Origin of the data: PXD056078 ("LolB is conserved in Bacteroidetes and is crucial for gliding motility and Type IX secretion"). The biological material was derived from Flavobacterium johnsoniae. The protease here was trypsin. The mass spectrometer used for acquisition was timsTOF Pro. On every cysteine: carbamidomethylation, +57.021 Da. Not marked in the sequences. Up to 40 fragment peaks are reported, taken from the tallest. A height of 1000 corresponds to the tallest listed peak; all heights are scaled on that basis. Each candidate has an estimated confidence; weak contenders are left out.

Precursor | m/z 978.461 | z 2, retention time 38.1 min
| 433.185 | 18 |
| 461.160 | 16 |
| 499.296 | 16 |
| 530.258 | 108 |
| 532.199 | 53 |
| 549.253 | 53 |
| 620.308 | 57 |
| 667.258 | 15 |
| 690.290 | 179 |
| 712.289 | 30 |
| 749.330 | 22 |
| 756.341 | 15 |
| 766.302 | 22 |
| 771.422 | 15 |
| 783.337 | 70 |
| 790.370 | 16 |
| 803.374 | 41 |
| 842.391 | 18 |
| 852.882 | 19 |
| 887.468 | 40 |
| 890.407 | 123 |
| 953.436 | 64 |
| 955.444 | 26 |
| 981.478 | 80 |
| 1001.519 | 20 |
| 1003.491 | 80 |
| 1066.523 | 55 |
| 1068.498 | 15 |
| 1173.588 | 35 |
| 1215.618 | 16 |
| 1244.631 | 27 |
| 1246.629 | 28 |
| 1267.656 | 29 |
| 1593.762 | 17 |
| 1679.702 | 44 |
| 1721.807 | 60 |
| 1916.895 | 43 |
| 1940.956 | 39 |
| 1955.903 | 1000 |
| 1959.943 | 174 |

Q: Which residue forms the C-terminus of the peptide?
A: Lysine, written K.

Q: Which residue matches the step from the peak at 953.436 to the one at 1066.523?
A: The gap equals 113.087 and corresponds to leucine or isoleucine (L/I), which has a residue mass of 113.084.

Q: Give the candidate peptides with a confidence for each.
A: {"YAQGEYAGIISICPNDGK": "99%"}

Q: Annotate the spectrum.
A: 530.258 is y5, 690.290 is y6, 712.289 is b6, 766.302 is b7-NH3, 783.337 is b7, 803.374 is y7, 890.407 is y8, 953.436 is b9, 1003.491 is y9, 1066.523 is b10, 1173.588 is y11, 1244.631 is y12, 1593.762 is y15, 1721.807 is y16

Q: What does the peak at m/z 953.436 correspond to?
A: m/z 953.436 is assigned as b9, that is, the first 9 residues (YAQGEYAGI), charge 1+.

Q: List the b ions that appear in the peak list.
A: b6, b7, b9 and b10.

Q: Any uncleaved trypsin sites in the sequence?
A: No missed sites.